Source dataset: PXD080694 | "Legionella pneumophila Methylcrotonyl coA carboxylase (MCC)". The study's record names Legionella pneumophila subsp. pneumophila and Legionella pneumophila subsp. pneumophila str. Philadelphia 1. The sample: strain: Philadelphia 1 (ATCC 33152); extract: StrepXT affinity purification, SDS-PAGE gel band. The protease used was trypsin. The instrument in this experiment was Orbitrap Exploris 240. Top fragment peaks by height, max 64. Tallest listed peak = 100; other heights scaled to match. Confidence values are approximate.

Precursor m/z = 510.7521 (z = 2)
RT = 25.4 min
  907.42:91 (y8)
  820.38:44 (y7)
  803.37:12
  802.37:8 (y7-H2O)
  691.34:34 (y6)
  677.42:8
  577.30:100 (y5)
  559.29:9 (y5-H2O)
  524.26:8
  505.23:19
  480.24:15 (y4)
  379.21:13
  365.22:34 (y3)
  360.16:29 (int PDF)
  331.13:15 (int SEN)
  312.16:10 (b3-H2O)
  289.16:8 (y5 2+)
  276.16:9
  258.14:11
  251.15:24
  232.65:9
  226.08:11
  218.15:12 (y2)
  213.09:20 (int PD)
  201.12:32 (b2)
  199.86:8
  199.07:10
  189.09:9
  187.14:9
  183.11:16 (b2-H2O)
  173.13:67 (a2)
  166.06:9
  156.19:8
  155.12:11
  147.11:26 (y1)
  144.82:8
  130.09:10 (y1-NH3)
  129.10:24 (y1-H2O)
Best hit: LSENPDFAK (0.99)
Chemical formula: C45H69N11O16
Organism: Legionella pneumophila
Stretches of unproven order: none